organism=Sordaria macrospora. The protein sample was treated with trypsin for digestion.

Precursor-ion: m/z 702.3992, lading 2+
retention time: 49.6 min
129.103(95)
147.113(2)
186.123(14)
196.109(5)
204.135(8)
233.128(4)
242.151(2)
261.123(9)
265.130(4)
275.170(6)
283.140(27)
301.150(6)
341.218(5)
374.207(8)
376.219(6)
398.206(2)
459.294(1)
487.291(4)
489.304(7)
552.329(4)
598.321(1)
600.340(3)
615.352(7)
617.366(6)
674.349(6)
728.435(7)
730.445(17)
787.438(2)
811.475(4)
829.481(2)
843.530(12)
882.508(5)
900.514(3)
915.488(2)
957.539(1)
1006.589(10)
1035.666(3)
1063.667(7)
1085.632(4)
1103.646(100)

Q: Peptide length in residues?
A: Length: 13 residues.

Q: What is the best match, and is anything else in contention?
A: DGKPYILQLTAGK (0.99)

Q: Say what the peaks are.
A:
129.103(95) [y(1)-H2O+]
147.113(2) [y(1)+]
186.123(14) [y(2)-H2O+]
196.109(5) [?]
204.135(8) [y(2)+]
233.128(4) [int PY-CO]
242.151(2) [int LQ]
261.123(9) [int PY]
265.130(4) [?]
275.170(6) [y(3)+]
283.140(27) [b(3)-H2O+]
301.150(6) [b(3)+]
341.218(5) [?]
374.207(8) [int PYI]
376.219(6) [y(4)+]
398.206(2) [b(4)+]
459.294(1) [?]
487.291(4) [int PYIL]
489.304(7) [y(5)+]
552.329(4) [y(10)++]
598.321(1) [?]
600.340(3) [y(6)-NH3+]
615.352(7) [int PYILQ]
617.366(6) [y(6)+]
674.349(6) [b(6)+]
728.435(7) [int PYILQL]
730.445(17) [y(7)+]
787.438(2) [b(7)+]
811.475(4) [?]
829.481(2) [?]
843.530(12) [y(8)+]
882.508(5) [?]
900.514(3) [?]
915.488(2) [b(8)+]
957.539(1) [?]
1006.589(10) [y(9)+]
1035.666(3) [?]
1063.667(7) [?]
1085.632(4) [y(10)-H2O+]
1103.646(100) [y(10)+]